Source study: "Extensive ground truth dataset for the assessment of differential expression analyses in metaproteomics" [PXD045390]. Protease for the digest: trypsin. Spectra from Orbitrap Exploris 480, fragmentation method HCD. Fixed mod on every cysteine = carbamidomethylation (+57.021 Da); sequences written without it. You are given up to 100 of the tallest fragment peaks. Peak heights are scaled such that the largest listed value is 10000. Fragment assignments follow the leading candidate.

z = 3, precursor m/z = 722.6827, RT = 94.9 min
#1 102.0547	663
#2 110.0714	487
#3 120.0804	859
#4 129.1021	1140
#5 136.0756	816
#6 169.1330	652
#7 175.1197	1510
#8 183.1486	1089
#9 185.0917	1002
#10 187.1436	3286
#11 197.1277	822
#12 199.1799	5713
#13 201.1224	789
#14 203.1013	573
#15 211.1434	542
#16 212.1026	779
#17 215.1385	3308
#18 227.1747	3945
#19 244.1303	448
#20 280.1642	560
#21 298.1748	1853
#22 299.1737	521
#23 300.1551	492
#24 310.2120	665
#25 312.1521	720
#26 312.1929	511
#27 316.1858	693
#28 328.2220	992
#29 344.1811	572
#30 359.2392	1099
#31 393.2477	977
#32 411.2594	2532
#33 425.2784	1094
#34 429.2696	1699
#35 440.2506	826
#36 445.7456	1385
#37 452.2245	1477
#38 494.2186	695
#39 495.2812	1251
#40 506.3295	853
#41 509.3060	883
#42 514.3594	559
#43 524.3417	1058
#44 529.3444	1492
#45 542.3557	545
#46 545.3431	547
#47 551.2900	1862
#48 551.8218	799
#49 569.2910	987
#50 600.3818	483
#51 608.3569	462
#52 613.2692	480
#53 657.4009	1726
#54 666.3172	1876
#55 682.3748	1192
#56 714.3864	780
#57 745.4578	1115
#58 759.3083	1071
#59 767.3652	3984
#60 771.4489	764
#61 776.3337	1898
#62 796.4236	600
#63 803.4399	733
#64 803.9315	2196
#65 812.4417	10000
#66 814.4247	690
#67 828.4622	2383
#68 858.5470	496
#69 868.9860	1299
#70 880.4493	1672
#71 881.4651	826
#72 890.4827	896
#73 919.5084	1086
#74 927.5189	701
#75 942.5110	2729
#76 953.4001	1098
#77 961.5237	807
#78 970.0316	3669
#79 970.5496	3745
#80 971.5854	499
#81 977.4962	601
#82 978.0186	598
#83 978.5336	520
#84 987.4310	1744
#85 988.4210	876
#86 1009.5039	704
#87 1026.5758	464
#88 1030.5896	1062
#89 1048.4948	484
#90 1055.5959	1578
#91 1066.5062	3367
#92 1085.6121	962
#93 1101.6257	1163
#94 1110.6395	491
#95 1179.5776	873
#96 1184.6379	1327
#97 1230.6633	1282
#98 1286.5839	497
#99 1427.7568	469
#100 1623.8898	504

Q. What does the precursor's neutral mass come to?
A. It is 2165.026 Da, since (m/z − 1.00728) × 3 gives that value.

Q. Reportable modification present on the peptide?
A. Nope.

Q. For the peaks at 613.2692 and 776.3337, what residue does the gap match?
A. They sit 163.0645 apart, and that matches tyrosine (Y) (residue mass 163.0633).

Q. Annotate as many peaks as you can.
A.
175.1197,y1
452.2245,y4
551.2900,y5
666.3172,y6
767.3652,y7
880.4493,y8
1009.5039,y9
1066.5062,y10
1179.5776,y11
613.2692,b5
776.3337,b6
987.4310,b8
494.2186,b8++
1286.5839,b11
1048.4948,y10-H2O
759.3083,b6-NH3
300.1551,int(IGE)
344.1811,int(ELT)
102.0547,Imm-E
110.0714,Imm-H
120.0804,Imm-F
136.0756,Imm-Y

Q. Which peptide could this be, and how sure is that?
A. QFEHAYPNIGELTDVGGYR
Match confidence: 0.99
Not ruled out: -
Likely also present: ILTTLPVDKEINGNGAGIAIR (3+, m/z 722.41): b2 227.1747, b3 328.2220, y3 359.2392, b4 429.2696, y5 529.3444, b5 542.3557, y6 600.3818, y7 657.4009, y8 771.4489, y9 828.4622, y10 942.5110, y11 1055.5959, b10 1110.6395, y12 1184.6379, y14 1427.7568